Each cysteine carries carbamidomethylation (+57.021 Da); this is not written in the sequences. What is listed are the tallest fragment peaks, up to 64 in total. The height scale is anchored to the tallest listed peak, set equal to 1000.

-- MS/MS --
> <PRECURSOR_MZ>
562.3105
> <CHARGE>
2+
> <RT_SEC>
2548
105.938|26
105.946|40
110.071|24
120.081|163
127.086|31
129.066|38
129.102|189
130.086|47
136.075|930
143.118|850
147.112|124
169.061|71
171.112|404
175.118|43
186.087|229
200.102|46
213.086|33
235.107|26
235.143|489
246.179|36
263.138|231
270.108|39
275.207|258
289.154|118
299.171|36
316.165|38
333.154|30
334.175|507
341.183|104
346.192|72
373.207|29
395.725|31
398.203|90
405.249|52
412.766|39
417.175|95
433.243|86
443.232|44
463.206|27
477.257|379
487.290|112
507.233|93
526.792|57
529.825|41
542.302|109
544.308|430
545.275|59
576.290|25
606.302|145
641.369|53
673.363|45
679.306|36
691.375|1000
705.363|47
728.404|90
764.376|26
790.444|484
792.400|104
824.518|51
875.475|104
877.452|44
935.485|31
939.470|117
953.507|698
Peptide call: AVYVFGPDKK
Est. probability: 0.99
Modifications: none
Precursor error: -0.8 ppm
Intensity explained: 79%
Bonds covered: 8 of 9
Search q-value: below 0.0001
From protein: Peroxiredoxin (AXG93_903s1190, A0A176VZA8)
Taxon: Marchantia polymorpha
Neutral mass: 1122.606 Da
Peak identities: 120.081 immonium F, 129.102 y1-H2O+, 130.086 y1-NH3+, 136.075 immonium Y, 143.118 a2+, 147.112 y1+, 171.112 b2+, 213.086 internal PD, 235.143 internal VY-CO, 263.138 internal VY, 270.108 internal GPD, 275.207 y2+, 316.165 b3-H2O+, 334.175 b3+, 341.183 internal PDK, 346.192 y6++, 373.207 y3-NH3+, 395.725 y7++, 398.203 internal GPDK, 405.249 a4+, 417.175 internal FGPD, 433.243 b4+, 477.257 y8++, 487.290 y4+, 526.792 y9++, 544.308 y5+, 673.363 y6-H2O+, 691.375 y6+, 790.444 y7+, 953.507 y8+
Apparently also in the isolation window: GQFSVVANM(ox)R, 2+, precursor 562.78. Ions: 175.118 y1+, 186.087 b2+, 333.154 b3+, 507.233 y4+, 606.302 y5+, 792.400 y7+, 939.470 y8+

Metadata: Sample from Marchantia polymorpha. Sample details: run type: fraction series; material: thallus with rhizoids; pooled conditions: Tak-1, Tak-2, Mpfer-1, Mpmri-1; extract: strong cation exchange fractionation; fraction: SCX fraction 8. The protease used was trypsin. Spectra were acquired by HCD fragmentation; the instrument was Q Exactive Plus.